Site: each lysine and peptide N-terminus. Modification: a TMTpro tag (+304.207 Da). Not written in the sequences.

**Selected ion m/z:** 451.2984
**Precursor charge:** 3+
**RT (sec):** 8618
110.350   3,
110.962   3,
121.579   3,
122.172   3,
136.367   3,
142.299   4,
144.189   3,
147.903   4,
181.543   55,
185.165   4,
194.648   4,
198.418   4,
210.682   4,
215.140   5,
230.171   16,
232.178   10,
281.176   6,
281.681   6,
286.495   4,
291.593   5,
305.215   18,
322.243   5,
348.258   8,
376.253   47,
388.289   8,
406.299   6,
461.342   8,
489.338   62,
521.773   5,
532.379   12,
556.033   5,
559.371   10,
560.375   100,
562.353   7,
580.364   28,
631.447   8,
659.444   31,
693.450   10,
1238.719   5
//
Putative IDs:
1. ALAVLEK: 80%
2. ALAVIEK: 10%
Precursor neutral mass: 1350.873 Da
Fragment annotation for the leading candidate: 281.68 y2-18^2 | 305.22 whole tag | 348.26 a1 | 376.25 b1 | 461.34 a2 | 489.34 b2 | 532.38 a3 | 560.38 b3 | 562.35 y2-18 | 580.36 y2 | 631.45 a4 | 659.44 b4 | 693.45 y3

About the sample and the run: Source species: Mus musculus. Conditions of this sample: strain: Ts65Dn x B6C3F1 offspring; material: cerebral cortex synaptic fraction; extract: Triton-insoluble synaptic fraction. The peptides result from digestion with trypsin. The spectra were recorded on Orbitrap Fusion.